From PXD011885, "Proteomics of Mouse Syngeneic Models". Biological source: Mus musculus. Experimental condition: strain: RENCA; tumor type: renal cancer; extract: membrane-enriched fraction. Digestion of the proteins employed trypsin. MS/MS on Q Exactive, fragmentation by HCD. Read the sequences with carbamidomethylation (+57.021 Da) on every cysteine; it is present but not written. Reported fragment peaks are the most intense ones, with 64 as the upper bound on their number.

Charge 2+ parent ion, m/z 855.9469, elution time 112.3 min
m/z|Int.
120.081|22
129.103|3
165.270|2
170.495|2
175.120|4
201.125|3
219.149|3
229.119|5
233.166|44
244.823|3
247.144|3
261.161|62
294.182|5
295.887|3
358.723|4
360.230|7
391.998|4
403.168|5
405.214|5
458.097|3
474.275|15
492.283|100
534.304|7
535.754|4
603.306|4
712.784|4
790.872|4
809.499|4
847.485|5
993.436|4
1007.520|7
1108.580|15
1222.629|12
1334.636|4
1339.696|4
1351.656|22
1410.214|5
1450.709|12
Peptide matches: {"LFVENTCELLPTFK": "secure, 99%"}
Observed mass: 1709.879 Da
Residues whose order the peaks leave open: L1-F2, P11-T12, F13-K14
Identified fragments: y2 294.182, y4 492.283, y7 847.485, y8 1007.520, y9 1108.580, y10 1222.629, y11 1351.656, y12 1450.709, b2 261.161, b3 360.230, b5 603.306, b8 993.436, y1-H2O 129.103, y4-H2O 474.275, y11-NH3 1334.636, y13-NH3++ 790.872, a2 233.166, VE-CO internal 201.125, FV-CO internal 219.149, VE internal 229.119, FV internal 247.144, CEL internal 403.168, imm(F) 120.081